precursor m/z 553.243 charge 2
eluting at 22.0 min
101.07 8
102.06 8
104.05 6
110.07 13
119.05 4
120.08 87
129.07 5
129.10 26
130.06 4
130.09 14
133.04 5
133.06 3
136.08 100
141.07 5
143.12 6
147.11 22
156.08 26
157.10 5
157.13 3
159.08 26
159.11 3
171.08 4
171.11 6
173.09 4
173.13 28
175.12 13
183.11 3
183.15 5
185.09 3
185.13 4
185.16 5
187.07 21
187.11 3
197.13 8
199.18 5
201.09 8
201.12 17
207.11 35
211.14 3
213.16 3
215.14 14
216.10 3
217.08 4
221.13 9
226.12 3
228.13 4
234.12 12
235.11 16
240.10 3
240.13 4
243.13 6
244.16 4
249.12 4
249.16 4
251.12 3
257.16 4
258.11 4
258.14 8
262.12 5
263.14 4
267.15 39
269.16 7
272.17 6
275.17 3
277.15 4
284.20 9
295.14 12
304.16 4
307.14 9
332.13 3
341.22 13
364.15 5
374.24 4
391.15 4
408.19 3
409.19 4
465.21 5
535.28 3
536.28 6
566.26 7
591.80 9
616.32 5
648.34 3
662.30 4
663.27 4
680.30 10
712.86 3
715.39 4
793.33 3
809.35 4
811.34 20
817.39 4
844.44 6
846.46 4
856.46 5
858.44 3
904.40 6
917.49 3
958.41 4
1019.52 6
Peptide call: FFMNTGTC[Carbamidomethyl]K, 99%
Bond coverage: 8 of 8 | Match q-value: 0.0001 | Stretches of unproven order: none
Peak labels: 147.11 y1 +K, 307.14 y2 +C[Carbamidomethyl], 408.19 y3 +T, 465.21 y4 +G, 566.26 y5 +T, 680.30 y6 +N, 811.34 y7 +M, 958.41 y8 +F, 295.14 b2 +FF, 129.10 y1-H2O, 130.09 y1-NH3, 662.30 y6-H2O, 663.27 y6-NH3, 793.33 y7-H2O, 267.15 a2, 104.05 immonium M, 120.08 immonium F, 133.04 immonium C(cam)
Looks chimeric with: YAEIYYNRPDVQK, charge 3, m/z 553.61; its peaks: 235.11 b2, 275.17 y2, 364.15 b3, 374.24 y3, 856.46 y7, 1019.52 y8

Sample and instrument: organism=Arabidopsis thaliana. Sample details: material: anthers; time: flower stage 12-15; genotype: QQS overexpression (35S:QQS-GFP); extract: anti-GFP immunoprecipitation. Digestion enzyme: trypsin. Acquired on LTQ with HCD.